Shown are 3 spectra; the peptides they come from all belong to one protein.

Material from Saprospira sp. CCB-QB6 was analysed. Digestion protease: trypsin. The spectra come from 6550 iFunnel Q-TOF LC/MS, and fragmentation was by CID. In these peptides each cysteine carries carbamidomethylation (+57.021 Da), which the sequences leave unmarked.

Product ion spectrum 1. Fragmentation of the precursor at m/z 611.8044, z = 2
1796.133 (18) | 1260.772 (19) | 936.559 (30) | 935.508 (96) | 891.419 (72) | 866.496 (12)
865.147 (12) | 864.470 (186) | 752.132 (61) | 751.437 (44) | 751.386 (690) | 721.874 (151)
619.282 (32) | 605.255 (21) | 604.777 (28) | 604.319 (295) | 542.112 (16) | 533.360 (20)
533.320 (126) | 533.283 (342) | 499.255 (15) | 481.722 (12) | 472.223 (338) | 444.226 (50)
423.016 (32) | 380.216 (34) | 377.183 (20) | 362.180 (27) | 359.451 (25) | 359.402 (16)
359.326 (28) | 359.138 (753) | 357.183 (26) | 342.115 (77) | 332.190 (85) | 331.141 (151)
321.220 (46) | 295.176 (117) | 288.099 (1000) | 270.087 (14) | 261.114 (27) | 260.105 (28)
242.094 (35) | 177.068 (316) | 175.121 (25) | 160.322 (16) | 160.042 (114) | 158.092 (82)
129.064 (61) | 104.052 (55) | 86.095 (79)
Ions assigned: 175.121 -> y_1 | 533.283 -> y_5 | 604.319 -> y_6 | 751.386 -> y_7 | 864.470 -> y_8 | 935.508 -> y_9 | 160.042 -> b_1 | 288.099 -> b_2 | 359.138 -> b_3 | 472.223 -> b_4 | 619.282 -> b_5 | 158.092 -> y_1-NH3 | 362.180 -> y_3-NH3 | 270.087 -> b_2-H2O | 342.115 -> b_3-NH3 | 260.105 -> a_2 | 331.141 -> a_3 | 444.226 -> a_4 | 86.095 -> immonium L/I | 104.052 -> immonium M
Peptide: (+27.99)-MQALFAPGGFR (prob. 0.90)

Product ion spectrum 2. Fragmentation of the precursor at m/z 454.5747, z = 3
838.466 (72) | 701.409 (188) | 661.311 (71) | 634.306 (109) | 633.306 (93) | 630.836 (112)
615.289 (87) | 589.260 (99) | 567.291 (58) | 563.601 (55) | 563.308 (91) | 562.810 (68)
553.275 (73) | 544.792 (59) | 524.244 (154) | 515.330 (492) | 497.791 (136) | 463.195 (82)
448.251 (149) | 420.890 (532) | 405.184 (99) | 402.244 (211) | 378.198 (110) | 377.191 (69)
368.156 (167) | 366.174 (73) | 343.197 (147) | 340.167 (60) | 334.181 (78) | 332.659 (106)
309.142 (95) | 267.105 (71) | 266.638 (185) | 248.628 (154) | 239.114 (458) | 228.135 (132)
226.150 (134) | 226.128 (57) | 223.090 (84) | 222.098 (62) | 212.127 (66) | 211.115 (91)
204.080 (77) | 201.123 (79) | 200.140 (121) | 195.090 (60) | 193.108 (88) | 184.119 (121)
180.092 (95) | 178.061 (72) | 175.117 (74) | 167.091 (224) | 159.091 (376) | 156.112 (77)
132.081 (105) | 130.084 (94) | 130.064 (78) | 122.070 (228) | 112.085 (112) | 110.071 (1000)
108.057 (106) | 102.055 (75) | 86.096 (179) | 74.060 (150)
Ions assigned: 175.117 -> y_1 | 402.244 -> y_3 | 515.330 -> y_4 | 701.409 -> y_5 | 838.466 -> y_6 | 448.251 -> y_7++ | 497.791 -> y_8++ | 630.836 -> y_10++ | 420.890 -> y_10+++ | 239.114 -> b_2 | 368.156 -> b_3 | 524.244 -> b_5 | 661.311 -> b_6 | 74.060 -> a_1 | 211.115 -> a_2 | 340.167 -> a_3 | 633.306 -> a_6 | 167.091 -> internal-GH-CO | 195.090 -> internal-GH | 200.140 -> internal-LN-CO | 228.135 -> internal-LN | 366.174 -> internal-HEV | 86.096 -> immonium L/I | 102.055 -> immonium E | 110.071 -> immonium H | 112.085 -> immonium R-NH3 | 159.091 -> immonium W
Peptide: THEVGHWLNLR (prob. 0.99)

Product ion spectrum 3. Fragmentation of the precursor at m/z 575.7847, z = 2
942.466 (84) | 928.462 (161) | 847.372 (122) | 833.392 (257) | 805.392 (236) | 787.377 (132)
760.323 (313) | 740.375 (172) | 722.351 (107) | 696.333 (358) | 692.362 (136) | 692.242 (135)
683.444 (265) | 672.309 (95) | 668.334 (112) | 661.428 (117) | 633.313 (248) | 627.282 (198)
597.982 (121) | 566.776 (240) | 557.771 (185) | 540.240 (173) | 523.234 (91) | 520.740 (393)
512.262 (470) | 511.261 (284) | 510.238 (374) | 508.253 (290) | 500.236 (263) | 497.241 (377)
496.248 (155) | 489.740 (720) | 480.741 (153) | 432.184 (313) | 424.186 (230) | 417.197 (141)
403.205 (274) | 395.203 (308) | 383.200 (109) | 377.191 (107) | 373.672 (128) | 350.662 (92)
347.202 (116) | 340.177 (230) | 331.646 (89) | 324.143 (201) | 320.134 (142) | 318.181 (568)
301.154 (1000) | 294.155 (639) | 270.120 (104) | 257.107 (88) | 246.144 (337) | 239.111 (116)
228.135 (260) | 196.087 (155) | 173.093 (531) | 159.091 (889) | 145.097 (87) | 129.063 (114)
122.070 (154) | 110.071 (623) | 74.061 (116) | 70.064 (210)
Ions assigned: 318.181 -> y_2 | 512.262 -> y_4 | 740.375 -> y_6 | 489.740 -> y_8++ | 173.093 -> b_2 | 540.240 -> b_5 | 696.333 -> b_7 | 833.392 -> b_8 | 417.197 -> b_8++ | 510.238 -> b_9++ | 722.351 -> y_6-H2O | 480.741 -> y_8-H2O++ | 74.061 -> a_1 | 145.097 -> a_2 | 246.144 -> a_3 | 668.334 -> a_7 | 805.392 -> a_8 | 566.776 -> p-H2O++ | 294.155 -> internal-VGH | 110.071 -> immonium H | 159.091 -> immonium W
Peptide: TATHEVGHWL (prob. 0.99)

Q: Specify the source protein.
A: MAM domain-containing protein (SGRA_0782, H6L1Y3, Saprospira grandis).

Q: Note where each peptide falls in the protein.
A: TATHEVGHWL (229-238), THEVGHWLNLR (231-241), MQALFAPGGFR (304-314).

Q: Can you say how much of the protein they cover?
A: covered=24; length=876 residues; coverage=3%